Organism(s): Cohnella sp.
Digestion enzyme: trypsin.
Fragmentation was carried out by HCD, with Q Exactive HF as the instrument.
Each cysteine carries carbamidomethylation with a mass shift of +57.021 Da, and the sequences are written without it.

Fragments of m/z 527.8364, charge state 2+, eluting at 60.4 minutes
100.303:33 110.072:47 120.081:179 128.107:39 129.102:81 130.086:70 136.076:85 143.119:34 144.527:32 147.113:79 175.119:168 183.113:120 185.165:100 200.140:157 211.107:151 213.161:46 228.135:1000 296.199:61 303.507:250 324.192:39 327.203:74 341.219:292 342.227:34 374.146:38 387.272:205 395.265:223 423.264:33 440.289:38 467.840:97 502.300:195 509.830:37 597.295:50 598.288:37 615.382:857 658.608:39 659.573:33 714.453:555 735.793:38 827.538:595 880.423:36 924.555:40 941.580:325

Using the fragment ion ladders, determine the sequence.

The 2+ precursor at m/z 527.8364 corresponds to a neutral mass of 1053.658 Da.

We read the y series from the C-terminus, starting from water plus a proton (19.018):
y1 175.119: +156.101 = R
y3 387.272: +212.153 = perhaps L/I + V (order unknown)
y4 502.300: +115.028 = D
y5 615.382: +113.082 = L/I
y6 714.453: +99.071 = V
y7 827.538: +113.085 = L/I
y8 941.580: +114.042 = N
Subtracting the last y ion from MH+: 113.09 = L/I

b ladder from the N-terminus, baseline proton = 1.007:
b2 228.135: +227.128 = perhaps A + R, or L/I + N, or Q + V (order unknown)
b3 341.219: +113.084 = L/I
b4 440.289: +99.070 = V

Reading, N- to C-terminus: LNLVLD<gap 212.153>R (unresolved stretches are given as masses). L = Leu or Ile.

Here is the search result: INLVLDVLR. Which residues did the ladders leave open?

212.153 = VL (calculated 212.152)
Whole peptide: calculated 1053.655 Da, measured 1053.658.

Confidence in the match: high
Explained peaks:
228.14 → b2
615.38 → y5
827.54 → y7
714.45 → y6
941.58 → y8
341.22 → b3
387.27 → y3
502.30 → y4
175.12 → y1
200.14 → a2
211.11 → b2-NH3
185.17 → internal LV-CO
327.20 → internal NLV
213.16 → internal LV
924.56 → y8-NH3
324.19 → b3-NH3
440.29 → b4
423.26 → b4-NH3